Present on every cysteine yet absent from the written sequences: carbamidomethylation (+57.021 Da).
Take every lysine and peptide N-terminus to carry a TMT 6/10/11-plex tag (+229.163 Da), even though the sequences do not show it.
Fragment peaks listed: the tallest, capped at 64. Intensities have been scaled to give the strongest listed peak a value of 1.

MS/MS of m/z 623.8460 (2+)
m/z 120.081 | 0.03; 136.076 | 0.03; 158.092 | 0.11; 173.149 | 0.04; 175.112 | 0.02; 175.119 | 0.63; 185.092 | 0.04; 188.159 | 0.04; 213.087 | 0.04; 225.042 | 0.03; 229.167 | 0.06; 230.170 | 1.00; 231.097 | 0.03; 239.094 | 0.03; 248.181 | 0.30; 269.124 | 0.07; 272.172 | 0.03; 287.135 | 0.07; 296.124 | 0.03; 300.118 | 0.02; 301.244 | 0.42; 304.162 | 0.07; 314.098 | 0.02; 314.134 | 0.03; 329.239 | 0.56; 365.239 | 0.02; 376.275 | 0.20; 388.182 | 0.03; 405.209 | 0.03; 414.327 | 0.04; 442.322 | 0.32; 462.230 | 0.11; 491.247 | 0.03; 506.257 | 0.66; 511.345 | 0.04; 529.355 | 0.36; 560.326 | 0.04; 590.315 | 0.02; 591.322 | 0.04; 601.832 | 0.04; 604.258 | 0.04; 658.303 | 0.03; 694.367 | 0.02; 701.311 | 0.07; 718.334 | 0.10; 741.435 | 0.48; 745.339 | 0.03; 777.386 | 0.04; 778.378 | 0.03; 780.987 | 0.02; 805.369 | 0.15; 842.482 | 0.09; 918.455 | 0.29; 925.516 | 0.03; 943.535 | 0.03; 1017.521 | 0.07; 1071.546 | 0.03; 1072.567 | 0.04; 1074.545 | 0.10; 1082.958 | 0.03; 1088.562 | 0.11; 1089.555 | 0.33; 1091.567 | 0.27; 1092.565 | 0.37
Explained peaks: y1-NH3 (158.09), y1 (175.12), int. SP (185.09), int. PD (213.09), tag ion (230.17), int. TE (231.10), y2-NH3 (287.14), int. PDT-H2O (296.12), int. SPD (300.12), a1 (301.24), y2 (304.16), int. PDT (314.13), b1 (329.24), y3-NH3 (388.18), y3 (405.21), a2 (414.33), b2 (442.32), y4 (506.26), b3-H2O (511.35), b3 (529.36), y5-NH3 (604.26), y6-NH3 (701.31), y6 (718.33), b5 (741.44), y7 (805.37), b6 (842.48), y8 (918.46), b7-H2O (925.52), b7 (943.54), b8 (1072.57)
Shortlist:
* VISPDTTER, probability 0.99
Molecular formula: C50[13C]4H92N13[15N]O19
Theoretical neutral mass: 1245.6768 Da
Precursor error: +0.5 ppm
Share of listed intensity explained: 69%
Bonds covered: 7 of 8
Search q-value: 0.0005
Protein's organism: Homo sapiens
Precursor neutral mass: 1245.677 Da
Specificity: one end was not made by the enzyme

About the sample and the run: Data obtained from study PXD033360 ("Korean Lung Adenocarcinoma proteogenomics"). The analysed material came from Homo sapiens. Sample details: material: lung tissue; clinical group: never-smoker lung adenocarcinoma without EGFR or ALK alteration; extract: tryptic peptides, high-pH reversed-phase fraction, global proteome; fraction: 8. Digestion enzyme: trypsin. Instrument and fragmentation method: Q Exactive, HCD.